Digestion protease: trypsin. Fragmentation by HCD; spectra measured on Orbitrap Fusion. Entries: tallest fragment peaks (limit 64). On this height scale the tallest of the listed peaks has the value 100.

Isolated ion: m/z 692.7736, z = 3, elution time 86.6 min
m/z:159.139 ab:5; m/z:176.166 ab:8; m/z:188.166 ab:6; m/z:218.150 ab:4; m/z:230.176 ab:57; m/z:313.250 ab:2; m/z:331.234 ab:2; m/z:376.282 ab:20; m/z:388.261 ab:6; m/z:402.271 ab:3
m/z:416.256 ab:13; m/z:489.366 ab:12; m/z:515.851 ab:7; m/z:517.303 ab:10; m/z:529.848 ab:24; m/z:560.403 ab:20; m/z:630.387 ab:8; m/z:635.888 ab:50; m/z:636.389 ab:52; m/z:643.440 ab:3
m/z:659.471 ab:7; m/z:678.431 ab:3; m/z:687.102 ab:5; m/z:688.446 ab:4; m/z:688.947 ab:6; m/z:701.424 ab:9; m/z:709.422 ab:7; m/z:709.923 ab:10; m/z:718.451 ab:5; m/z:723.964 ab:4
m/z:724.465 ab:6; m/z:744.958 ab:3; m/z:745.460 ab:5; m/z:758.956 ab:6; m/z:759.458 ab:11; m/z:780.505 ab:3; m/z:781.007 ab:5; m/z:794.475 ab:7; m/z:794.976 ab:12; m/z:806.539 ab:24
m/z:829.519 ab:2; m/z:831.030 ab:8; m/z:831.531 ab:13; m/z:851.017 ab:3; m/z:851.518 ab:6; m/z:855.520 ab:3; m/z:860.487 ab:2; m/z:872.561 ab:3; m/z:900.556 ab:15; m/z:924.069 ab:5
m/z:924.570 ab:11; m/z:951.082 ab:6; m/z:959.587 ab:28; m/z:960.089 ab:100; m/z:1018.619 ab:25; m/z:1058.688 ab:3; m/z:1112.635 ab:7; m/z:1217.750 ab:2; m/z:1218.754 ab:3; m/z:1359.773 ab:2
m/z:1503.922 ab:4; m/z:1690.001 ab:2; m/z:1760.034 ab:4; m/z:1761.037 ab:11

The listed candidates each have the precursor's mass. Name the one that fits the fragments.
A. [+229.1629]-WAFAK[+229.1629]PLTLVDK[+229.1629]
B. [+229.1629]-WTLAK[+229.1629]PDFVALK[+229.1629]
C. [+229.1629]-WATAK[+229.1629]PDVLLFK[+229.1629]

B
Counting the matched b and y ions gives 4 for A, 21 for B and 4 for C.

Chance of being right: 0.99
Peaks accounted for:
mz,ion
376.282,y1
388.261,a1
416.256,b1
489.366,y2
517.303,b2
529.848,b5(2+)
560.403,y3
630.387,b3
635.888,b7(2+)
636.389,b7(2+) iso1
643.440,int(TLAK[+229.1629])
659.471,y4
687.102,parent-NH3(3+)
688.446,y8(2+)
688.947,y8(2+) iso1
701.424,b4
709.422,b8(2+)
709.923,b8(2+) iso1
723.964,y9(2+)
724.465,y9(2+) iso1
758.956,b9(2+)
759.458,b9(2+) iso1
780.505,y10(2+)
781.007,y10(2+) iso1
794.475,b10(2+)
794.976,b10(2+) iso1
806.539,y5
831.030,y11(2+)
831.531,y11(2+) iso1
851.017,b11(2+)
1018.619,y7
1058.688,b5